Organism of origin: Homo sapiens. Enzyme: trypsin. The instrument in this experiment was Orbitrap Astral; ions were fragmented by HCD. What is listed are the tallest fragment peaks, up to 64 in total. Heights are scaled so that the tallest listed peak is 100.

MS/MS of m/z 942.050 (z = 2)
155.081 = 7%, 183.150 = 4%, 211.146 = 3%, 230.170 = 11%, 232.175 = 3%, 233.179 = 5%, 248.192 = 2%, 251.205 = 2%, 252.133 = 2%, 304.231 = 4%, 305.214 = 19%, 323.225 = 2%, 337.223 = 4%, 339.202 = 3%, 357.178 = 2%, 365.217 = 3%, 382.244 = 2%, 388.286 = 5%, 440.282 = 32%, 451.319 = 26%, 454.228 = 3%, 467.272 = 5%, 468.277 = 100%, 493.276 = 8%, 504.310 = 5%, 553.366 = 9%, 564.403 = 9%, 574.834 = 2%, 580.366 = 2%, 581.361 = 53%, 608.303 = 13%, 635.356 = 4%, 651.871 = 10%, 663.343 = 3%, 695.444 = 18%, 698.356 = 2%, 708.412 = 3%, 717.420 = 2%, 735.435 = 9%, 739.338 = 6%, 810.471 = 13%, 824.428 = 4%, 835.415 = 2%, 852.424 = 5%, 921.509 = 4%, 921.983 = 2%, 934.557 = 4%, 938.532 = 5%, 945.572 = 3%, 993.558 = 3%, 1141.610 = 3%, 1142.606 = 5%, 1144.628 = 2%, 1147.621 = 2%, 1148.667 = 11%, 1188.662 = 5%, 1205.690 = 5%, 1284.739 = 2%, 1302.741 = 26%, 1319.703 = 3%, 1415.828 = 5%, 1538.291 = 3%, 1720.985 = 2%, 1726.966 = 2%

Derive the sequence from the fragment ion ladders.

The neutral mass calculated from the precursor m/z 942.050 and charge 2+ is 1882.085 Da.

Start at 19.018 (water plus a proton) and follow the y series from the C-terminus:
y1 451.319: +432.301 = K(+304.21)
y2 564.403: +113.084 = L/I
y3 695.444: +131.041 = M
y4 810.471: +115.027 = D
y5 938.532: +128.061 = Q
y7 1148.667: +210.135 = a gap that may be L/I + P (this step gives no order)
y8 1205.690: +57.023 = G
y9 1302.741: +97.051 = P
y10 1415.828: +113.087 = L/I
MH+ exceeds the last y ion by 467.26, corresponding to Y with the terminal +304.21

Take a proton (1.007) as the start and read the b series from the N-terminus:
b1 468.277: +467.270 = Y with the terminal +304.21
b2 581.361: +113.084 = L/I
b4 735.435: +154.074 = a gap that may be G + P (this step gives no order)
b6 945.572: +210.137 = a gap that may be L/I + P (this step gives no order)
b8 1188.662: +243.090 = a gap that may be D + Q, or E + N, or G + W (this step gives no order)
b9 1319.703: +131.041 = M
Whole peptide (MH+, less water) minus the last b ion: 545.38 = a gap that may be K(+304.21) + L/I (this step gives no order)

Putting the steps together: [TMTpro]-YLPG[210.137 Da]QDMLK[TMTpro]. This is not a full sequence. L = Leu or Ile.

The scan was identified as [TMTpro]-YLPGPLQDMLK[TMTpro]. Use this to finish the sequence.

The gap of 210.137 is PL, calculated 210.137.
The peptide's calculated mass is 1882.088 Da.

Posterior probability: 0.99
Assignments:
468.28	b1
581.36	b2
440.28	a1
451.32	y1
1302.74	y9
305.21	whole tag
695.44	y3
810.47	y4
608.30	PGPLQD internal
1148.67	y7
651.87	y9(2+)
735.44	b4
553.37	a2
564.40	y2
493.28	PGPLQ internal
155.08	PG internal
1415.83	y10
938.53	y5
1205.69	y8
1188.66	b8
183.15	LP-CO internal
921.51	y5-NH3
1319.70	b9
365.22	LPGP internal
339.20	PLQ internal
211.15	LP internal
454.23	PLQD internal
945.57	b6
708.41	y10(2+)
252.13	PGP internal
1284.74	y9-H2O
698.36	PLQDML internal
357.18	LQD internal
574.83	y7(2+)
717.42	b4-H2O